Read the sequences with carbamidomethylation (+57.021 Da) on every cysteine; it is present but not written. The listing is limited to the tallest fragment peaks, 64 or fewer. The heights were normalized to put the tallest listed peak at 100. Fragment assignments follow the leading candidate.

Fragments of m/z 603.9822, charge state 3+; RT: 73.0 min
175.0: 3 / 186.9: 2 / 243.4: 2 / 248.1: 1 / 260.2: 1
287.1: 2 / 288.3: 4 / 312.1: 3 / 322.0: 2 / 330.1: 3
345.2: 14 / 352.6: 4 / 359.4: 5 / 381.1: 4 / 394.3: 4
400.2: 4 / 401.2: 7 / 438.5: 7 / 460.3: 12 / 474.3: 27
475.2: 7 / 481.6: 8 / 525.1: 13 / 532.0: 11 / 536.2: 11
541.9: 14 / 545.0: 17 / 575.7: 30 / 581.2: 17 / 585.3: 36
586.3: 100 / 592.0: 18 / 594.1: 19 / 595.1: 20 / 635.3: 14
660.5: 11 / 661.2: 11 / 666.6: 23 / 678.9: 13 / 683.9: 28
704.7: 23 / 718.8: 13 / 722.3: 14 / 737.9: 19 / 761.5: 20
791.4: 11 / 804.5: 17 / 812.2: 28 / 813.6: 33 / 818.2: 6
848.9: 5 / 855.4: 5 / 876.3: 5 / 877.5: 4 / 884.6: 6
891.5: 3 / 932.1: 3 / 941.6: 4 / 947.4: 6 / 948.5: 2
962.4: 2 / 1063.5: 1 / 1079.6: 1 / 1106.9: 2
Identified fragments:
m/z 175.0: y1 +R
m/z 352.6: y6^2
m/z 761.5: y7 +G
m/z 381.1: y7^2
m/z 460.3: y9^2 +AS
m/z 813.6: y16^2
m/z 891.5: b9
m/z 962.4: b10 +A
m/z 481.6: b10^2
m/z 525.1: b11^2 +S
m/z 804.5: y16-H2O^2
m/z 288.3: a3
Proposed peptide: AIMDKFGGAASGPTALFR - high, 90%
Mods: none
Theoretical neutral mass: 1808.9243 Da
Precursor neutral mass: 1808.925 Da

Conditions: The proteins were cleaved with trypsin. Fragment masses are of low resolution, good to about 0.5 m/z.